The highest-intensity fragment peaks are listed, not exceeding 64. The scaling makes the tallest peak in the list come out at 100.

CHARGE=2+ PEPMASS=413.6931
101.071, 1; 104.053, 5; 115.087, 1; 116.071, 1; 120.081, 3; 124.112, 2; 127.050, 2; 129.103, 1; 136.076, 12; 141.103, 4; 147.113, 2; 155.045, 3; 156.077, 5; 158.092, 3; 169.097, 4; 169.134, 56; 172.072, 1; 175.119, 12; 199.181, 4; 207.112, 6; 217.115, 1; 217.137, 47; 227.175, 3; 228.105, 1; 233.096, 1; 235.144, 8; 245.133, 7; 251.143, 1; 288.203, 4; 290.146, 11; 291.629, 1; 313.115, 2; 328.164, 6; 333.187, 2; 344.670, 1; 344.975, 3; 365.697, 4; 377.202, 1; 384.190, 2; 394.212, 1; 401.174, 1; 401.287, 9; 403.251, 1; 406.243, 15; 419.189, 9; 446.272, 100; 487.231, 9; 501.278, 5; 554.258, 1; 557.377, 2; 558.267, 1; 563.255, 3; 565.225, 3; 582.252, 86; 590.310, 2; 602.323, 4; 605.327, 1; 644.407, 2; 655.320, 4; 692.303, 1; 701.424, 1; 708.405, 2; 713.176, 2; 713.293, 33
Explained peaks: y1 +K at 147.113; y5 at 582.252; y5^2 at 291.629; b2 +ML at 245.133; b4 +SS at 419.189; y1-H2O at 129.103; y5-NH3 at 565.225; a2 at 217.137; Imm-M at 104.053
Top hit: MLSSTC[Carbamidomethyl]K
How sure: low

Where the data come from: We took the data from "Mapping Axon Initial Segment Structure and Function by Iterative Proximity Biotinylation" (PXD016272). organism=Rattus norvegicus. The study maps the proteome of the neuronal axon initial segment by proximity biotinylation in cultured rat hippocampal neurons. BirA* was fused to NF186, Ndel1 or Trim46 to target membrane, cytosolic and microtubule compartments, with a non-targeted mutant (NF186 lacking FIGQY) or a reversed fusion orientation as comparison. Biotinylated proteins were captured on streptavidin and quantified by spectral counts. The sample: strain: Sprague-Dawley; material: primary hippocampal neurons; extract: streptavidin pull-down of biotinylated proteins. Cleaved with trypsin. Fragmentation by HCD.